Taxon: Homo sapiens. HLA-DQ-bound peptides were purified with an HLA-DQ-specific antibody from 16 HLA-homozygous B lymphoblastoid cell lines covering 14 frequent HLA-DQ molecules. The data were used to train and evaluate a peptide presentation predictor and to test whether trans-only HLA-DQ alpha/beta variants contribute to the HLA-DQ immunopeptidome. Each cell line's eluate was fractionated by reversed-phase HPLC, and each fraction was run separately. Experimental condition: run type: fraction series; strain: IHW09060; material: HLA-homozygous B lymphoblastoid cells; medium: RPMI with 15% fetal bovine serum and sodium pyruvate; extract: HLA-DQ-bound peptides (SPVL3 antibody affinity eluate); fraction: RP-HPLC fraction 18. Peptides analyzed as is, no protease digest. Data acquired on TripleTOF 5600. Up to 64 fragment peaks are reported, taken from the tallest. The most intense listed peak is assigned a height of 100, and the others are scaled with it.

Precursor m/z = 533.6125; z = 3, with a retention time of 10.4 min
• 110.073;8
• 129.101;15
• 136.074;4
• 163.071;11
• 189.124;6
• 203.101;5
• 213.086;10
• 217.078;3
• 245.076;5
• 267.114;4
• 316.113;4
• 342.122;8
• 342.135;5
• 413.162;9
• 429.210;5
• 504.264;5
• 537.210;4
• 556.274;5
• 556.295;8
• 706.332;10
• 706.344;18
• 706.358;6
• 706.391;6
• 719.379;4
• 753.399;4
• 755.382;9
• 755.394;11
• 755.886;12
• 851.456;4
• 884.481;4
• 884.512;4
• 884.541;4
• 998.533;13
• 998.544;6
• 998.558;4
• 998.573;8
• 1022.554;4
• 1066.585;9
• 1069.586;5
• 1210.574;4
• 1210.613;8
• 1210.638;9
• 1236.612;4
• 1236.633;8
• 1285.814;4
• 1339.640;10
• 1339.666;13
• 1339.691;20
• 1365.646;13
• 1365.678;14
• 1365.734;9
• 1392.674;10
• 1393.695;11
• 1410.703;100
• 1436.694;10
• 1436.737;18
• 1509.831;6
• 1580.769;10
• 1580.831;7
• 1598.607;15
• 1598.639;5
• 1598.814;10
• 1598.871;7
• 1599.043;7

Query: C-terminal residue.
Alanine [A].

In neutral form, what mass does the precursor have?
Neutral mass = 3 × (m/z − 1.00728) = 1597.816 Da.

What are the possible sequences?
GRDLNKSINPDEAVA, probability 99%

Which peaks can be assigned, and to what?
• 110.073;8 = unknown
• 129.101;15 = unknown
• 136.074;4 = unknown
• 163.071;11 = unknown
• 189.124;6 = y2
• 203.101;5 = unknown
• 213.086;10 = unknown
• 217.078;3 = unknown
• 245.076;5 = unknown
• 267.114;4 = unknown
• 316.113;4 = DEA internal
• 342.122;8 = unknown
• 342.135;5 = unknown
• 413.162;9 = PDEA internal
• 429.210;5 = unknown
• 504.264;5 = unknown
• 537.210;4 = unknown
• 556.274;5 = b5
• 556.295;8 = unknown
• 706.332;10 = unknown
• 706.344;18 = unknown
• 706.358;6 = unknown
• 706.391;6 = unknown
• 719.379;4 = unknown
• 753.399;4 = b7-H2O
• 755.382;9 = b14^2
• 755.394;11 = unknown
• 755.886;12 = b14^2 13C
• 851.456;4 = unknown
• 884.481;4 = b8
• 884.512;4 = unknown
• 884.541;4 = unknown
• 998.533;13 = b9
• 998.544;6 = unknown
• 998.558;4 = unknown
• 998.573;8 = unknown
• 1022.554;4 = unknown
• 1066.585;9 = unknown
• 1069.586;5 = unknown
• 1210.574;4 = unknown
• 1210.613;8 = b11
• 1210.638;9 = unknown
• 1236.612;4 = unknown
• 1236.633;8 = unknown
• 1285.814;4 = unknown
• 1339.640;10 = unknown
• 1339.666;13 = b12
• 1339.691;20 = unknown
• 1365.646;13 = unknown
• 1365.678;14 = unknown
• 1365.734;9 = unknown
• 1392.674;10 = b13-H2O
• 1393.695;11 = b13-NH3
• 1410.703;100 = b13
• 1436.694;10 = unknown
• 1436.737;18 = unknown
• 1509.831;6 = unknown
• 1580.769;10 = unknown
• 1580.831;7 = unknown
• 1598.607;15 = unknown
• 1598.639;5 = unknown
• 1598.814;10 = prec
• 1598.871;7 = unknown
• 1599.043;7 = unknown

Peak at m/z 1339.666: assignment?
That peak, m/z 1339.666, is b12: the first 12 residues (GRDLNKSINPDE), charge 1+.

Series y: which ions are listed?
y2.

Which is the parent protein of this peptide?
Heat shock 70 kDa protein 1-like (HSPA1L, P34931), residues 358 to 372 (shared; other genes: 1).

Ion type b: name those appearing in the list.
b5, b8, b9, b11, b12, b13 and b14.